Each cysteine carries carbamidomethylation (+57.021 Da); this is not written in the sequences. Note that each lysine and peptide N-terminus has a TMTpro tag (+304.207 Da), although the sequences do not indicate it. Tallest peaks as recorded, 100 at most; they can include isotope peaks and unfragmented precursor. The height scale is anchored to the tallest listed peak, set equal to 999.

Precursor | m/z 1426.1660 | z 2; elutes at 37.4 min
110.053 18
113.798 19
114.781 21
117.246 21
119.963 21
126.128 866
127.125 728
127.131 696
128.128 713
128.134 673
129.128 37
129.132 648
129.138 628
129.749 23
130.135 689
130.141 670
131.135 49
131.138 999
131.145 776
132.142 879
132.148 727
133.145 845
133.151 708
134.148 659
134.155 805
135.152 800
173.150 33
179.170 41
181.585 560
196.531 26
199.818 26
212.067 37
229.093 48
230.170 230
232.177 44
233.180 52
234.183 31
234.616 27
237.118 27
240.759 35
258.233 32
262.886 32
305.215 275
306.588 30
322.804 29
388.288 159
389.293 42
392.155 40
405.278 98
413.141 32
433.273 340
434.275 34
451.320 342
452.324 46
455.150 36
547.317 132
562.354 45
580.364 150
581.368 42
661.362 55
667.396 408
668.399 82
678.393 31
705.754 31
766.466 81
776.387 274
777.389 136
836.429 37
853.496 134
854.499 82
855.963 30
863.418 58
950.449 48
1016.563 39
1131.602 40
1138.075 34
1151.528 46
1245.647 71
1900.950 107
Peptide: QNNDSSSNNNNNNNYSVSEK
Probability correct: 0.99
Calculated monoisotopic mass: 2850.3262 Da; Precursor error: -3.1 ppm; Share of listed intensity explained: 89%; Organism: Plasmodium falciparum; Neutral mass: 2850.317 Da; Order not shown by the fragments: S7-N8
Marked peaks: [(126.128, "reporter"), (127.125, "reporter"), (127.131, "reporter"), (128.128, "reporter"), (128.134, "reporter"), (129.128, "reporter"), (129.132, "reporter"), (129.138, "reporter"), (130.135, "reporter"), (130.141, "reporter"), (131.135, "reporter"), (131.138, "reporter"), (131.145, "reporter"), (132.142, "reporter"), (132.148, "reporter"), (133.145, "reporter"), (133.151, "reporter"), (134.148, "reporter"), (134.155, "reporter"), (135.152, "reporter"), (229.093, "internal-NN"), (305.215, "intact tag"), (392.155, "internal-NNY"), (405.278, "a1"), (433.273, "b1"), (434.275, "b1+i"), (451.320, "y1"), (452.324, "y1+i"), (547.317, "b2"), (562.354, "y2-H2O"), (580.364, "y2"), (581.368, "y2+i"), (661.362, "b3"), (667.396, "y3"), (668.399, "y3+i"), (766.466, "y4"), (776.387, "b4"), (777.389, "b4+i"), (853.496, "y5"), (854.499, "y5+i"), (863.418, "b5"), (950.449, "b6"), (1016.563, "y6"), (1151.528, "b8")]

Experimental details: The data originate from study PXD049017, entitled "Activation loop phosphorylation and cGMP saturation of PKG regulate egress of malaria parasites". The biological source of the sample is Plasmodium falciparum 3D7. Recorded for this sample: strain: 3D7; material: schizonts; treatment: compound 2 for 2 h then washout for 15 min; extract: phosphopeptides (SMOAC TiO2 and Fe-NTA), high pH reversed-phase fraction; tmt mix: PKG-GFP control, pkg T695A and pkg T695E lines (rapamycin treated), 3 biological x 2 technical replicates; fraction: 4. Digestion: trypsin. Instrument and fragmentation method: Orbitrap Eclipse, HCD.